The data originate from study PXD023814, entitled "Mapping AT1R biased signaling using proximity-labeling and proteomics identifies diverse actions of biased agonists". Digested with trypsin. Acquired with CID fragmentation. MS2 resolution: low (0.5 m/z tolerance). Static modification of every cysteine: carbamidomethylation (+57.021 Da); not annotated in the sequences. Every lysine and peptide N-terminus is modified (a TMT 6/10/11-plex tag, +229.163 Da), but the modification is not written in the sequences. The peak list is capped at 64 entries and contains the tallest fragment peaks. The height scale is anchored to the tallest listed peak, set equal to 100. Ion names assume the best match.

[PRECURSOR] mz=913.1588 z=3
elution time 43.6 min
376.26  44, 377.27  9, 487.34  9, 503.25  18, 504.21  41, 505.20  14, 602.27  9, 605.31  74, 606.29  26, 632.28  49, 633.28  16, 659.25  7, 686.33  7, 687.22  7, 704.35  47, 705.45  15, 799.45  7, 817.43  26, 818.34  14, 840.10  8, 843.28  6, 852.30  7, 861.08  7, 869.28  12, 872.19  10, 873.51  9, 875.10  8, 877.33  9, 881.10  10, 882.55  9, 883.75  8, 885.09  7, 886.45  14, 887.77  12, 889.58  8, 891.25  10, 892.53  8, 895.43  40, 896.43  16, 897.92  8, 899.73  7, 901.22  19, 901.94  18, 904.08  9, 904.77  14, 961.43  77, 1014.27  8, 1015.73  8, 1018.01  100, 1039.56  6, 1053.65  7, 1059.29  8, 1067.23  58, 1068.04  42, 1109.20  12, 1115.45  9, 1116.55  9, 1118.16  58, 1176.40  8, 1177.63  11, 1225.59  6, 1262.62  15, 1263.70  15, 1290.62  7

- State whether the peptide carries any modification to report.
  No, there is none to report.

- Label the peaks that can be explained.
  y1 +K	376.26
y2 +Q	504.21
y3 +T	605.31
y4 +V	704.35
y5 +L	817.43
y17 2+	1053.65
y18 2+ +E	1118.16
b3 +SSV	503.25
b4 +E	632.28
b9	1115.45
b10 +F	1262.62
b14 2+	840.10
b15 2+ +E	904.77
b16 2+ +I	961.43
b17 2+ +L	1018.01
b18 2+ +V	1067.23
y2-NH3	487.34
y4-H2O	686.33
y5-H2O	799.45
b15-H2O 2+	895.43
y1 isotope	377.27
y2 isotope	505.20
y3 isotope	606.29
b4 isotope	633.28
y4 isotope	705.45
y5 isotope	818.34
b10 isotope	1263.70

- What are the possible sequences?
  SSVEPGDLTFTEGEEILVTQK
How sure: 0.99

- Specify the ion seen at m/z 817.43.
  The ion y5 accounts for m/z 817.43: the last 5 residues (LVTQK), charge 1+.

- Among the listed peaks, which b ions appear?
  b3, b4, b9, b10, b14, b15, b16, b17 and b18.